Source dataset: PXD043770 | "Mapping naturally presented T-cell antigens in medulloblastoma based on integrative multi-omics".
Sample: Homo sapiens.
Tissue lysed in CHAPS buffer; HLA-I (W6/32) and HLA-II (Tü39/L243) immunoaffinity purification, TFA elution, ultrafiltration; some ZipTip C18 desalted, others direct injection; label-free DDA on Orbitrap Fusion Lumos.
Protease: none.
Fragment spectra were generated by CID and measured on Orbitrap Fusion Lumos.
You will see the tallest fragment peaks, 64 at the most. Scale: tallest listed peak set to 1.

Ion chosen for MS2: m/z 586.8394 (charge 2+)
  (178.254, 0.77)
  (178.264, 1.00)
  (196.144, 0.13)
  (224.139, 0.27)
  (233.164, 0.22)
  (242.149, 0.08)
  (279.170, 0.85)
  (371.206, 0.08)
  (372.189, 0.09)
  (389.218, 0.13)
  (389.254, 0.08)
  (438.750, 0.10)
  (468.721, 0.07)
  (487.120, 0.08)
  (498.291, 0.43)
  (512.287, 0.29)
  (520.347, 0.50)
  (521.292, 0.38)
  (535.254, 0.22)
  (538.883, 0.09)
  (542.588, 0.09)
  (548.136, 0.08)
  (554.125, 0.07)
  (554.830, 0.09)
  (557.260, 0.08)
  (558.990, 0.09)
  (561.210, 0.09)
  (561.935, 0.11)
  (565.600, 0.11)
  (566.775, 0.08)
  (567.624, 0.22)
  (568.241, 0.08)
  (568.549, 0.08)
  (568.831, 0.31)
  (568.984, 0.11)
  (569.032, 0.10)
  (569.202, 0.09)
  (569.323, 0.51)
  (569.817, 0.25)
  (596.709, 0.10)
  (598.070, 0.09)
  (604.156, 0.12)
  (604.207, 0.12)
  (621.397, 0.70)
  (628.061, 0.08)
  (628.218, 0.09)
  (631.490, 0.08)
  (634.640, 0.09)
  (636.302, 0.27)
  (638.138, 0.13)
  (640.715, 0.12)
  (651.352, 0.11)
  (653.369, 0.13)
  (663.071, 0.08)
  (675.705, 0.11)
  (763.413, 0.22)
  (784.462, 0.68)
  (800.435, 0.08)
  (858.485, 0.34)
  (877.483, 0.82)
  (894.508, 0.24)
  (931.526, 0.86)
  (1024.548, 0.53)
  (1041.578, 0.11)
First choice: QLFYTKIFL - confident
Error: +0.1 ppm
Intensity explained: 51%
Bond coverage: 6 of 8
Organism: Homo sapiens
Peak labels: 279.170 [y2], 520.347 [y4], 621.397 [y5], 784.462 [y6], 931.526 [y7], 242.149 [b2], 389.218 [b3], 894.508 [b7], 1041.578 [b8], 521.292 [b8++], 224.139 [b2-H2O], 371.206 [b3-H2O], 372.189 [b3-NH3], 535.254 [b4-NH3], 636.302 [b5-NH3], 763.413 [b6-H2O], 877.483 [b7-NH3], 438.750 [b7-H2O++], 1024.548 [b8-NH3], 512.287 [b8-H2O++], 389.254 [KIF internal]